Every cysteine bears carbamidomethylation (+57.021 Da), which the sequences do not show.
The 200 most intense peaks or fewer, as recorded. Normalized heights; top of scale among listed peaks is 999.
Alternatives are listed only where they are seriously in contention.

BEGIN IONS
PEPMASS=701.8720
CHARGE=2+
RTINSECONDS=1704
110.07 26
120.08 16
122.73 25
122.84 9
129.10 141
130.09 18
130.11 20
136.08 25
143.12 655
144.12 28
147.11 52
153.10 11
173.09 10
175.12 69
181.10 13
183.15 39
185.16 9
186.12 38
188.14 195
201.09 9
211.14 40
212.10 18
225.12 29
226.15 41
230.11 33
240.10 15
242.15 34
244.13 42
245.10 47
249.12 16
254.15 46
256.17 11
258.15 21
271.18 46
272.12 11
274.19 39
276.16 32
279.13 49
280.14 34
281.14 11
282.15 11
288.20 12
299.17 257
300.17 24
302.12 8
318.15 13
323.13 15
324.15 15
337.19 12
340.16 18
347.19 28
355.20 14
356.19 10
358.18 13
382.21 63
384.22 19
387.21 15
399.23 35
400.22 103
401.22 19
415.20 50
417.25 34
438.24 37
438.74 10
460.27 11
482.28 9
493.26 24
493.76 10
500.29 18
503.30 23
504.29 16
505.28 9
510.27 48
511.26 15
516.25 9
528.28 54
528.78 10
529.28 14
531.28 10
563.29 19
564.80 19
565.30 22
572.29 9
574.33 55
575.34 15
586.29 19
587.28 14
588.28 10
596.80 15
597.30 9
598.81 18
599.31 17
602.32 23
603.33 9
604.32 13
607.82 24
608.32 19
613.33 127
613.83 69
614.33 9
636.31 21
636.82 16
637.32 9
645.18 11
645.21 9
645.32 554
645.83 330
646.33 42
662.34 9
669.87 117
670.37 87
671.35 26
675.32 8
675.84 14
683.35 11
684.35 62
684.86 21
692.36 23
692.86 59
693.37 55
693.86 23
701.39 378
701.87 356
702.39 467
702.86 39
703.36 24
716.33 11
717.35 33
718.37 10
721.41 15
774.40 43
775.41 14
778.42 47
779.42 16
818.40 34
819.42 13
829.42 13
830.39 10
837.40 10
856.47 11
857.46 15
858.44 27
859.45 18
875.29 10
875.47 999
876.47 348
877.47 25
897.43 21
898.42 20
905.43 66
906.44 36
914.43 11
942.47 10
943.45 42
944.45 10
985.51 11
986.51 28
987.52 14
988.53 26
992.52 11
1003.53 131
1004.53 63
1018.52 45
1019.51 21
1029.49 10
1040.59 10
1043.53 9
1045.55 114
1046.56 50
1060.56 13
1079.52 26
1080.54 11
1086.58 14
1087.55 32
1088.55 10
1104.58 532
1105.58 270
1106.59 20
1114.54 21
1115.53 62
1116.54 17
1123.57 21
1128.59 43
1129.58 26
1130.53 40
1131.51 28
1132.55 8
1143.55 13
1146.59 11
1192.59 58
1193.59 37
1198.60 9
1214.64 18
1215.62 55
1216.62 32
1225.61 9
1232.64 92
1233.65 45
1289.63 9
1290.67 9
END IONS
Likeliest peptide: IPM(ox)GITAENLAEK - strong, 90%
Mods: oxidation on M3
Chemical formula: C60H103N15O21S
Calculated monoisotopic mass: 1401.7174 Da
Precursor error: +8.6 ppm
Share of listed intensity explained: 32%
Protein: Acetyl-CoA acyltransferase 2 (acaa2, A0A8D3CDY6)
Protein positions: 182-194
What each peak is: 129.10 [y1-H2O] | 130.09 [y1-NH3] | 130.11 [y1-H2O isotope] | 147.11 [y1] | 183.15 [a2] | 211.14 [b2] | 258.15 [y2-H2O] | 276.16 [y2] | 299.17 [internal-NLA] | 300.17 [internal-NLA isotope] | 302.12 [internal-PM(ox)G] | 318.15 [internal-M(ox)GI] | 347.19 [y3] | 358.18 [b3] | 387.21 [a4] | 415.20 [b4] | 460.27 [y4] | 500.29 [a5] | 510.27 [b5-H2O] | 516.25 [internal-PM(ox)GIT] | 528.28 [b5] | 564.80 [y11-CH4SO²⁺] | 565.30 [y11-CH4SO²⁺ isotope] | 574.33 [y5] | 575.34 [y5 isotope] | 587.28 [internal-PM(ox)GITA] | 588.28 [y11-NH3²⁺] | 596.80 [y11²⁺] | 613.33 [y12-CH4SO²⁺] | 613.83 [y12-CH4SO²⁺ isotope] | 614.33 [y12-CH4SO²⁺ 2nd isotope] | 636.31 [y12-H2O²⁺] | 645.32 [y12²⁺] | 645.83 [y12²⁺ isotope] | 646.33 [y12²⁺ 2nd isotope] | 669.87 [precursor-CH4SO²⁺] | 670.37 [precursor-CH4SO²⁺ isotope] | 692.86 [precursor-H2O²⁺] | 693.37 [precursor-H2O²⁺ isotope] | 701.87 [precursor²⁺] | 774.40 [y7] | 775.41 [y7 isotope] | 829.42 [b8] | 943.45 [b9] | 944.45 [b9 isotope] | 988.53 [y9] | 1045.55 [y10] | 1046.56 [y10 isotope] | 1128.59 [y11-CH4SO] | 1192.59 [y11] | 1193.59 [y11 isotope] | 1289.63 [y12]

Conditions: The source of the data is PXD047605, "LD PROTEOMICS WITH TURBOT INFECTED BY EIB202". Sample origin: Scophthalmus maximus. Recorded for this sample: material: liver lipid droplets; time: 48 hours post-injection; treatment: PBS injection (control). The digesting enzyme was trypsin. For these measurements the instrument was Q Exactive HF and fragmentation was done by HCD.